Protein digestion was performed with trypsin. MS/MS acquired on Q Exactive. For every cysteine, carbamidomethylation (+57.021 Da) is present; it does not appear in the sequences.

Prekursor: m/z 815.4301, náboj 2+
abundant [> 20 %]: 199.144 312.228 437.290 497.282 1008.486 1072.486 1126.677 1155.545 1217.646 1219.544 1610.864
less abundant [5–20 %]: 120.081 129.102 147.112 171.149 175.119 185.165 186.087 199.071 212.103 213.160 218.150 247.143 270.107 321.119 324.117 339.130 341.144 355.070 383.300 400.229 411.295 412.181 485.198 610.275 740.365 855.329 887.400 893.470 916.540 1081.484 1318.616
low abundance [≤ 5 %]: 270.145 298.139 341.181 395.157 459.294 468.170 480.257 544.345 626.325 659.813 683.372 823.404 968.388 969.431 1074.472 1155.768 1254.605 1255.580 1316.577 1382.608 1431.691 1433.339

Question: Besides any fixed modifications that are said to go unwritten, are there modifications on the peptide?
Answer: Yes. To be listed: oxidation on M8.

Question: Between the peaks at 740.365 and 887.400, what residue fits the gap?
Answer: Peak-to-peak difference 147.035; matches methionine (M) with oxidation, residue mass 147.035.

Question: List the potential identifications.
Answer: {"VVLVFGQM(ox)NEPPGAR": 0.90}

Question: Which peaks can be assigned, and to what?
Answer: 175.119 [y1], 400.229 [y4], 497.282 [y5], 626.325 [y6], 740.365 [y7], 887.400 [y8], 1072.486 [y10], 1219.544 [y11], 610.275 [y11++], 1318.616 [y12], 659.813 [y12++], 1431.691 [y13], 199.144 [b2], 312.228 [b3], 411.295 [b4], 480.257 [y5-NH3], 823.404 [y8-CH4SO], 1008.486 [y10-CH4SO], 1155.545 [y11-CH4SO], 171.149 [a2], 383.300 [a4], 185.165 [int VL-CO], 186.087 [int GQ], 213.160 [int VL], 247.143 [int VF], 341.144 [int NEP], 459.294 [int VLVF], 120.081 [imm(F)]

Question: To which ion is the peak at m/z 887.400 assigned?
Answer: The signal at m/z 887.400 is annotated y8: the last 8 residues (MNEPPGAR), charge 1+.

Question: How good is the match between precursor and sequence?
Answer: The m/z should be 815.4245 in theory, so the error is +6.9 ppm.

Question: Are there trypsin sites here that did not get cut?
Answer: No.

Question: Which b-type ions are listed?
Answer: b2, b3 and b4.